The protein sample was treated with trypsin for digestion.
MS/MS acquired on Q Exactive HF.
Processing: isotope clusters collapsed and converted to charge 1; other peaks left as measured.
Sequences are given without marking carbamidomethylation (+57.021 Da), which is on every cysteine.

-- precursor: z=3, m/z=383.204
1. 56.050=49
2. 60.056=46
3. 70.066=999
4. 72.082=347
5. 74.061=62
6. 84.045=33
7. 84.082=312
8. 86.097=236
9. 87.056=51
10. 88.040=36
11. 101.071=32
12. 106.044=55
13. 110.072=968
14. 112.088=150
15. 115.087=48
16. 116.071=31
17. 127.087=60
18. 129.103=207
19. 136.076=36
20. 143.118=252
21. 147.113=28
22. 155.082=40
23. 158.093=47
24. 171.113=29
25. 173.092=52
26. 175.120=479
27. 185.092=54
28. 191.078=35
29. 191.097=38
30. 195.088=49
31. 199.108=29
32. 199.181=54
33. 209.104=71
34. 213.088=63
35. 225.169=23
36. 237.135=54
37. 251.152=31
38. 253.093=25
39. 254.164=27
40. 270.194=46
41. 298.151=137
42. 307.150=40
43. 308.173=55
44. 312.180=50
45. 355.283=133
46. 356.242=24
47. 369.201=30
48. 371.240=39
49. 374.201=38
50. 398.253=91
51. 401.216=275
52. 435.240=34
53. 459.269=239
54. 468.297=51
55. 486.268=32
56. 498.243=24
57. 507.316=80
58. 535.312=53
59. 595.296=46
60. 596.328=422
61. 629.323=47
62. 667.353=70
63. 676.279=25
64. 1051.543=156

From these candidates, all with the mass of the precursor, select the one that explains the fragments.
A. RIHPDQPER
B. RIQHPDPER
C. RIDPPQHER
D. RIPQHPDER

It is B, RIQHPDPER.

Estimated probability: 0.98
Matched peaks: {"immonium P": 70.07, "immonium E-H2O": 84.05, "immonium L/I": 86.10, "immonium D": 88.04, "immonium Q": 101.07, "immonium H": 110.07, "immonium R-NH3": 112.09, "b2-NH3++": 127.09, "y1-NH3": 158.09, "y1": 175.12, "int PD-CO": 185.09, "int PD": 213.09, "b2": 270.19, "y5++": 307.15, "b5-NH3++": 308.17, "b6++": 374.20, "b3": 398.25, "y3": 401.22, "a4": 507.32, "b4": 535.31}